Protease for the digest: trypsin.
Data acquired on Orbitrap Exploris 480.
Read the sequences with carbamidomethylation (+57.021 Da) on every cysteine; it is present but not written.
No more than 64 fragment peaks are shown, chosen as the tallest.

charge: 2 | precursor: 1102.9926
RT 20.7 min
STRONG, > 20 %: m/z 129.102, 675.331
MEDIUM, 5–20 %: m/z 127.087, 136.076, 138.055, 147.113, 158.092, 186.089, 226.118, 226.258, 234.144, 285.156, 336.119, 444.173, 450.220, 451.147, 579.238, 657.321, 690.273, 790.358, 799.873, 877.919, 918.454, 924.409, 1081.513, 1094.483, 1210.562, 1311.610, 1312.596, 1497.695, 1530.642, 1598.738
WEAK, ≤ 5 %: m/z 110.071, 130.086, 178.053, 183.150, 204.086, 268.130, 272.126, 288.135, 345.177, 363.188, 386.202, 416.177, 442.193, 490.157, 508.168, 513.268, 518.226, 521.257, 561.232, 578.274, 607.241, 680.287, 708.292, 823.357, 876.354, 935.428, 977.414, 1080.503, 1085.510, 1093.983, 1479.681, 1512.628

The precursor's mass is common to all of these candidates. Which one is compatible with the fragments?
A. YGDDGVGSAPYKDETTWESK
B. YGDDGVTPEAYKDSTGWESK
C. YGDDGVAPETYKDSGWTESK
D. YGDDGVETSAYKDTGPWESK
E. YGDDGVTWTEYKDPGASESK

E fits best.

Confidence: probable, 90%
Labelled peaks: 129.102: y1-H2O, 130.086: y1-NH3, 136.076: Y immonium, 147.113: y1, 226.118: PGA internal, 234.144: y2, 272.126: DGV internal, 288.135: TW internal, 336.119: b3, 345.177: y3-H2O, 363.188: y3, 442.193: PGASE internal, 450.220: y4, 451.147: b4, 490.157: b5-H2O, 508.168: b5, 518.226: TWTE internal, 521.257: y5, 578.274: y6, 579.238: a6, 607.241: b6, 657.321: y7-H2O, 675.331: y7, 680.287: a7, 690.273: b7-H2O, 708.292: b7, 790.358: y8, 799.873: y14²⁺, 876.354: b8-H2O, 877.919: y16²⁺, 918.454: y9, 935.428: y17²⁺, 1081.513: y10, 1093.983: prec-H2O²⁺, 1094.483: prec-NH3²⁺, 1210.562: y11, 1311.610: y12, 1479.681: y13-H2O, 1497.695: y13, 1512.628: b13-H2O, 1530.642: b13, 1598.738: y14